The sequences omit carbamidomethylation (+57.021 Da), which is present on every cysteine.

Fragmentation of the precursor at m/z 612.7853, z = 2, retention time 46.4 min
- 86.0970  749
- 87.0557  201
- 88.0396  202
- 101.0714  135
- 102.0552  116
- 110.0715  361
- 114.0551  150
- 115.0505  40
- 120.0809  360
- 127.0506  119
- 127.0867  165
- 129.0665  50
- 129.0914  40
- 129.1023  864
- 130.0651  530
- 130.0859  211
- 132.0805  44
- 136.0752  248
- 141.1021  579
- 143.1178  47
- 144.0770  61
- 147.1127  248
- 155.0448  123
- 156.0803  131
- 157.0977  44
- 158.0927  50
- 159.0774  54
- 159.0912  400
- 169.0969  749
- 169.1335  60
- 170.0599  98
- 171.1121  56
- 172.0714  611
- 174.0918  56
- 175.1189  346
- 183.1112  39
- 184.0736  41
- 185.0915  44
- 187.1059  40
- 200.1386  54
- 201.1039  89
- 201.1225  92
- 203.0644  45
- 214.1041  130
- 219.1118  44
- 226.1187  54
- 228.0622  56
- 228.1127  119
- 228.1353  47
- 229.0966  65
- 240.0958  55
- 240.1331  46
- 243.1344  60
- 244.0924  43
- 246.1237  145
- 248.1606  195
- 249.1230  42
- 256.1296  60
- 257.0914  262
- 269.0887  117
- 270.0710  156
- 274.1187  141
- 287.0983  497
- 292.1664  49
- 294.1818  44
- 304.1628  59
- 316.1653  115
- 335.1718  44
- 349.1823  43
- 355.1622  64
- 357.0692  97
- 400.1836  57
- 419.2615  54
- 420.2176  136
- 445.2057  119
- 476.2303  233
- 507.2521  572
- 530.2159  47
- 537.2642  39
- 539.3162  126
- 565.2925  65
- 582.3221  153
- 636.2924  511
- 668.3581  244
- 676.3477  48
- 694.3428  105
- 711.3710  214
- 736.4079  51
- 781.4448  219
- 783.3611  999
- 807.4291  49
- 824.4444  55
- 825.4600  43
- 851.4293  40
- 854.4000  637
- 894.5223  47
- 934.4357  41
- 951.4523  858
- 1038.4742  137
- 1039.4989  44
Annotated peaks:
| m/z | ion |
|---|---|
| 175.1189 | y1 +R |
| 349.1823 | y3 +SS |
| 420.2176 | y4 +A |
| 507.2521 | y5 +S |
| 636.2924 | y6 +E |
| 783.3611 | y7 +F |
| 854.4000 | y8 +A |
| 951.4523 | y9 +P |
| 476.2303 | y9 2+ |
| 274.1187 | b2 +WS |
| 158.0927 | y1-NH3 |
| 246.1237 | a2 |
| 256.1296 | int(SPA) |
| 316.1653 | int(PAF) |
| 445.2057 | int(PAFE) |
| 102.0552 | imm(E) |
| 120.0809 | imm(F) |
| 159.0912 | imm(W) |
Peptide: WSPAFESASSR
How sure: 0.99
Elemental formula: C54H77N15O18
Matched intensity: 33%
From protein: CYTH domain-containing protein (DPMN_175739, A0A9D4E7V0)
Protein positions: 259-269
Order not fixed by the main ion series: W1-S2

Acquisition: The sample derives from Dreissena polymorpha. Digestion was done with trypsin. MS instrument: Q Exactive HF.